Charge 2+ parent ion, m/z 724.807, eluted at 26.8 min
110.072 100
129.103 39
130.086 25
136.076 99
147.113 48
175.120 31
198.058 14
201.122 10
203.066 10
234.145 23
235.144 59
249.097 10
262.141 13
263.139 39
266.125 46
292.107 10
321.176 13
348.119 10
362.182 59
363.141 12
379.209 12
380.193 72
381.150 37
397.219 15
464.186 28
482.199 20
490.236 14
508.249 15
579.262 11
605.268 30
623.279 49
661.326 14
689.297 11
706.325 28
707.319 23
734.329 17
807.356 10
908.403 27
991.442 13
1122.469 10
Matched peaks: y_1-H2O at 129.103 | y_1-NH3 at 130.086 | imm Y at 136.076 | y_1 at 147.113 | y_2 at 234.145 | a_2 at 235.144 | b_2 at 263.139 | y_3 at 321.176 | y_5 at 579.262 | y_7 at 807.356 | y_8 at 908.403 | y_10-CH4SO at 1122.469
Putative peptide: VYMM(+15.99)TNNEESSK
Conf.: 85%
Lower-ranked matches: VYM(+15.99)MTNNEESSK [10%]
PTMs: oxidation on M4 | Molecular formula: C58H93N15O24S2 | Monoisotopic mass: 1447.5959 Da | Intensity explained: 36% | Backbone bonds with an ion: 7 of 11 | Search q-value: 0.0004 | Source protein: Mitochondrial import receptor subunit tomm-70 (tomm-70, Q02335) | Location: 441-452 | Species: Caenorhabditis elegans | Observed mass: 1447.599 Da | Order not fixed by the main ion series: V1-Y2, M3-M4

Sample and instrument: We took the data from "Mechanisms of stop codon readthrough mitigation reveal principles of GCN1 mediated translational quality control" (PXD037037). The study's record names Caenorhabditis elegans and Homo sapiens. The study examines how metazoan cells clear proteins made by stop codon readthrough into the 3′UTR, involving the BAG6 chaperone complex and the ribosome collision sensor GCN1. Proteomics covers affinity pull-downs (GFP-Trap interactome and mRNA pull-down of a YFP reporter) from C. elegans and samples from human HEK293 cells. Protease used: trypsin. Measured on Q Exactive HF (HCD).